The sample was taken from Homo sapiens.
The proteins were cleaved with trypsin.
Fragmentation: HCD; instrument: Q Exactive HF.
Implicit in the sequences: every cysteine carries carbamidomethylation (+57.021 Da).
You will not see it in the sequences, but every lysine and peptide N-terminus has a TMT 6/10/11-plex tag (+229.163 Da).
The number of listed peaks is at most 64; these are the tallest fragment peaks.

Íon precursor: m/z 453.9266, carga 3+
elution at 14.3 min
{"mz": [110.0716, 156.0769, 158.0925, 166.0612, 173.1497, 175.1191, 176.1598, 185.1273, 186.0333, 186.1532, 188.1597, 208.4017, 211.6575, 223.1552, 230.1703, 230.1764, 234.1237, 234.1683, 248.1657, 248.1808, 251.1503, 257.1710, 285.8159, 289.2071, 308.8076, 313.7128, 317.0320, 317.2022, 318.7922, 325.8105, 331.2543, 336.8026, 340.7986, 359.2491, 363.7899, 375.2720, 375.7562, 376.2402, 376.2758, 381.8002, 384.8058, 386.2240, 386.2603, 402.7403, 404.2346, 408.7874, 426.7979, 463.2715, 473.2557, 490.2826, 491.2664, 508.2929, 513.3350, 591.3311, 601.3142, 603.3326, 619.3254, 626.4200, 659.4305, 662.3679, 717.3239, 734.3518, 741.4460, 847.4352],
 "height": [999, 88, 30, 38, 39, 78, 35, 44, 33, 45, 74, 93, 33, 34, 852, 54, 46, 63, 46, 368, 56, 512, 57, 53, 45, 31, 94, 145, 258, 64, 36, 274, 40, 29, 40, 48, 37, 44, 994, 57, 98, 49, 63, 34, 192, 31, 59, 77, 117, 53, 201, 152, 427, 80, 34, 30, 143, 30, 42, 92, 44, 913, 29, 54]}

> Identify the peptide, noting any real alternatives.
{"SSSQDLHK": "99%"}

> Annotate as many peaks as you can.
* 110.0716 = immonium H
* 223.1552 = int LH-CO
* 230.1703 = intact tag
* 251.1503 = int LH
* 257.1710 = y2 2+
* 289.2071 = a1
* 313.7128 = y3 2+
* 317.2022 = b1
* 359.2491 = y1-NH3
* 376.2402 = a2
* 376.2758 = y1
* 386.2240 = b2-H2O
* 404.2346 = b2
* 463.2715 = a3
* 473.2557 = b3-H2O
* 491.2664 = b3
* 513.3350 = y2
* 591.3311 = a4
* 601.3142 = b4-H2O
* 619.3254 = b4
* 626.4200 = y3
* 717.3239 = b5-NH3
* 734.3518 = b5
* 741.4460 = y4
* 847.4352 = b6

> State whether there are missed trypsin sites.
No missed cleavages.